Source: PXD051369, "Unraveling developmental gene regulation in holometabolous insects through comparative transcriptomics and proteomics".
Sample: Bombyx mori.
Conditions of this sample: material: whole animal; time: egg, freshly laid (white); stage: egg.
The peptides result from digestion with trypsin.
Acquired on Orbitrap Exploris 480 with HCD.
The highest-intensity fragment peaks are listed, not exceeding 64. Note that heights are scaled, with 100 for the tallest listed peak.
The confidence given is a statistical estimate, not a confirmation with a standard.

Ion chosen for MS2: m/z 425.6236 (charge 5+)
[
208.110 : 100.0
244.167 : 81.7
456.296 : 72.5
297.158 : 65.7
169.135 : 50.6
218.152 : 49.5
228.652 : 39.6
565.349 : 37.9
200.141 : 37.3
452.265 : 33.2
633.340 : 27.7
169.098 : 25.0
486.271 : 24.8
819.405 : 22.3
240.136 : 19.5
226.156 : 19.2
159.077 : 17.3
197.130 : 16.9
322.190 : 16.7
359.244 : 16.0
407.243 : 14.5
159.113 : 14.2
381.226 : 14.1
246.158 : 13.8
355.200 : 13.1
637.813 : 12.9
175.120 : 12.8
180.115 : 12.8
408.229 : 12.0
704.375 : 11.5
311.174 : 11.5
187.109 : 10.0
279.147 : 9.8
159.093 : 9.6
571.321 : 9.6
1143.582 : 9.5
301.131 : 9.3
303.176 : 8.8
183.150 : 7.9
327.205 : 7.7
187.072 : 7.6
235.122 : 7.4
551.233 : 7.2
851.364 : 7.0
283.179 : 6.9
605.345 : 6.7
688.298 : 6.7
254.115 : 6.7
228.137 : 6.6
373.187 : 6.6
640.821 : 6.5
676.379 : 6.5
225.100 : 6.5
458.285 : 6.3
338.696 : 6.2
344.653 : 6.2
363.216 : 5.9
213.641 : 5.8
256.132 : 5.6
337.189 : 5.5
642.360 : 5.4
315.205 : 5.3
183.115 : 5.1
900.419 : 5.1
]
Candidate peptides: {"VSAPVNLYHSHD[Dehydrated]AWLAHPK": 0.25, "VSAPVNLYHS[Dehydrated]HDAWLAHPK": 0.15, "something unlisted": 0.60}
Fragment assignments, assuming the first: 244.167 = y2, 381.226 = y3, 452.265 = y4, 565.349 = y5, 283.179 = y5²⁺, 1143.582 = y10, 640.821 = y11²⁺, 187.109 = b2, 355.200 = b4, 226.156 = y2-H2O, 363.216 = y3-H2O, 169.098 = b2-H2O, 240.136 = b3-H2O, 337.189 = b4-H2O, 159.113 = a2, 327.205 = a4, 256.132 = internal SAP, 311.174 = internal PVN, 322.190 = internal LAH, 159.093 = immonium W